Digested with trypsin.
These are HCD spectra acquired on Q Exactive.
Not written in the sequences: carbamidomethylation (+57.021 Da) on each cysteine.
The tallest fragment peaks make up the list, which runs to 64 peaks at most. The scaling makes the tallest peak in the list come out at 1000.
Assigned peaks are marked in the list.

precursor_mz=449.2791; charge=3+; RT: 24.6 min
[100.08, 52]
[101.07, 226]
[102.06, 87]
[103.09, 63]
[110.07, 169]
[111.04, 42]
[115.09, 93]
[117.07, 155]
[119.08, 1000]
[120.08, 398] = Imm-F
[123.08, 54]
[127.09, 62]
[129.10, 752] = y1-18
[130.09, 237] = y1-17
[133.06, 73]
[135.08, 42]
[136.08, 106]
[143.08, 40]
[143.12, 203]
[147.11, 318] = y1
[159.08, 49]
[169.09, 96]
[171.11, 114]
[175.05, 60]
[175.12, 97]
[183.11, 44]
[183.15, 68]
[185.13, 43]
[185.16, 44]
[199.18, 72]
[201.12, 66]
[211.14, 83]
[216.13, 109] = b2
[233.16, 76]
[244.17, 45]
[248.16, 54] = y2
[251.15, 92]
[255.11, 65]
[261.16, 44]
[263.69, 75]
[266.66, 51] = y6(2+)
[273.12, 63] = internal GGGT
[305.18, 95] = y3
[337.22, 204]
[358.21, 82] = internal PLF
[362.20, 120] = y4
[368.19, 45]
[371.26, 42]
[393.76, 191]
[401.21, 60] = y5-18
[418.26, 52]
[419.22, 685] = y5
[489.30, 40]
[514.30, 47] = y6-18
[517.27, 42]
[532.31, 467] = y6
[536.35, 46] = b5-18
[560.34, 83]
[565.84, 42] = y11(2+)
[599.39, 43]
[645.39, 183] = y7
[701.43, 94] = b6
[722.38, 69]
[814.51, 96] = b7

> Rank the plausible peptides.
SKKPLFLIGGGTK
Est. probability: 99%
Competing matches: -